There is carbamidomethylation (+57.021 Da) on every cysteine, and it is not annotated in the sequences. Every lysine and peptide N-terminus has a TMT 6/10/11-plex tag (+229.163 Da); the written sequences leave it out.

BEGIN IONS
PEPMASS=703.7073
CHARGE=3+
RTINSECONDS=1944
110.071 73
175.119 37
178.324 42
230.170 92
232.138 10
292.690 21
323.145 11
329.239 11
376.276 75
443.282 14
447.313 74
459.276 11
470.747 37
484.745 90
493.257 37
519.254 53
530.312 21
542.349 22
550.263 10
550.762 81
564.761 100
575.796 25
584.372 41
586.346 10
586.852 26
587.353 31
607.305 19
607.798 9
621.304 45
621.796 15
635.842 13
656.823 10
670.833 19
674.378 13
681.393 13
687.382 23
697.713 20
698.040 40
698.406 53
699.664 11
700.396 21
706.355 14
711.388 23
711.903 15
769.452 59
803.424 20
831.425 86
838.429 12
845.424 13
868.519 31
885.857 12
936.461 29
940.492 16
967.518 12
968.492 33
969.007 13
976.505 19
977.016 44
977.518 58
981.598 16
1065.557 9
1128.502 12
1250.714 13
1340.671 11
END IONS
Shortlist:
1) VNVCEHCLVANHAK, confident
Mods: only the fixed ones; Precursor error: -1.1 ppm; Explained intensity: 54%; Backbone bonds with an ion: 12 of 13; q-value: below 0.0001; From protein: Zinc finger protein-like 1 (ZFPL1, O95159); Species: Homo sapiens; Neutral mass: 2108.100 Da; Order not fixed by the main ion series: C4-E5
Ion assignments: 110.071: imm H; 230.170: tag ion; 292.690: y3^2; 323.145: int ANH; 329.239: b1; 376.276: y1; 443.282: b2; 447.313: y2; 484.745: b6^2; 542.349: b3; 564.761: b7^2; 584.372: y3; 621.304: b8^2; 670.833: b9^2; 681.393: y4-NH3; 697.713: p-H2O^3; 698.040: p-NH3^3; 706.355: b10^2; 769.452: y5; 803.424: a5; 831.425: b5; 868.519: y6; 940.492: a6; 968.492: b6; 981.598: y7; 1128.502: b7; 1340.671: b9

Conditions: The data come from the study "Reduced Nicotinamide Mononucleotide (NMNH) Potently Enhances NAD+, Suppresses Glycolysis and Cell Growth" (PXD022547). The sample was sourced from Homo sapiens. Conditions of this sample: material: cultured cells. Digestion protease: trypsin. Precursors were fragmented using HCD; instrument: Orbitrap Fusion Lumos.